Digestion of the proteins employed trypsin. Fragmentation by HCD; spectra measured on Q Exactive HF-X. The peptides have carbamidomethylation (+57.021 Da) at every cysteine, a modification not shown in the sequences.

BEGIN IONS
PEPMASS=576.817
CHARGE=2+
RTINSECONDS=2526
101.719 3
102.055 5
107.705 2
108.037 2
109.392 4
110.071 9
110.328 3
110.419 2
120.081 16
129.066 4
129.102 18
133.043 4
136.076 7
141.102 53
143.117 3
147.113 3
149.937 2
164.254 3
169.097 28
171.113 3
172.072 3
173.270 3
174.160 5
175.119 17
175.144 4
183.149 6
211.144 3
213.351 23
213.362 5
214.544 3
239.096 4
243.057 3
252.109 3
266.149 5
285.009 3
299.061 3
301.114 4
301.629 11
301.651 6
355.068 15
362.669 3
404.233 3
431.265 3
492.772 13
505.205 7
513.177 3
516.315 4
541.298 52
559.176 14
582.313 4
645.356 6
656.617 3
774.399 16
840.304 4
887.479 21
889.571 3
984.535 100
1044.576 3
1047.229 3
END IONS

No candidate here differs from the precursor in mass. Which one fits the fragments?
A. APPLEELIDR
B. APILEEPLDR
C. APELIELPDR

APPLEELIDR, choice A. Count of matched b and y ions: 10 for A, 5 for B and 5 for C.

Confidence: confident
Peak assignments: Imm-E = 102.055; a(2) = 141.102; b(2) = 169.097; y(1) = 175.119; internal PL-CO = 183.149; internal PL = 211.144; b(3) = 266.149; y(8)++ = 492.772; y(4) = 516.315; y(9)++ = 541.298; internal PLEEL = 582.313; y(5) = 645.356; y(6) = 774.399; y(7) = 887.479; y(8) = 984.535